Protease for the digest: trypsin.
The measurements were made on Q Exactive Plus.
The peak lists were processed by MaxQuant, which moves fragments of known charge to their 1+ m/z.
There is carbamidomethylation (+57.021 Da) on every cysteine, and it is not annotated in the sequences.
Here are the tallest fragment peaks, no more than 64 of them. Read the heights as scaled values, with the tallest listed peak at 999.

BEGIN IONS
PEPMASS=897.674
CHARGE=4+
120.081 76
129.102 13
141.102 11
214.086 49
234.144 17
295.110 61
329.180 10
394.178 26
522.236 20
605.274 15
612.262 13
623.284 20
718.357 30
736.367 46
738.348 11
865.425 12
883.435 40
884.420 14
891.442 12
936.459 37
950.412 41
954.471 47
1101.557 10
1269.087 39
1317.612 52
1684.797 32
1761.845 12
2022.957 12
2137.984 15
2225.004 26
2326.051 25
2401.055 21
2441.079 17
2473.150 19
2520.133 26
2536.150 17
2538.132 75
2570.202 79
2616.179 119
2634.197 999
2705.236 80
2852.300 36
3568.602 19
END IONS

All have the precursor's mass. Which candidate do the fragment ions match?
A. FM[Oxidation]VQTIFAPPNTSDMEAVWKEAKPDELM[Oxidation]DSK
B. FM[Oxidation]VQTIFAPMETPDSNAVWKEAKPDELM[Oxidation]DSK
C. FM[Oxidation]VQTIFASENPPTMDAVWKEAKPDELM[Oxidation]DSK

Option: A; peptide: FM[Oxidation]VQTIFAPPNTSDMEAVWKEAKPDELM[Oxidation]DSK.

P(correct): 98%
Peak labels: 234.144 = y2, 950.412 = y8, 2022.957 = y17, 2137.984 = y18, 2225.004 = y19, 2326.051 = y20, 1269.087 = y22++, 2634.197 = y23, 1317.612 = y23++, 2705.236 = y24, 2852.300 = y25, 295.110 = b2, 394.178 = b3, 522.236 = b4, 623.284 = b5, 736.367 = b6, 883.435 = b7, 954.471 = b8, 129.102 = y1-H2O, 2473.150 = y22-CH4SO, 2520.133 = y22-NH3, 2570.202 = y23-CH4SO, 2616.179 = y23-H2O, 605.274 = b5-H2O, 718.357 = b6-H2O, 865.425 = b7-H2O, 936.459 = b8-H2O, 329.180 = internal VQT, 612.262 = internal PPNTSD, 120.081 = immonium F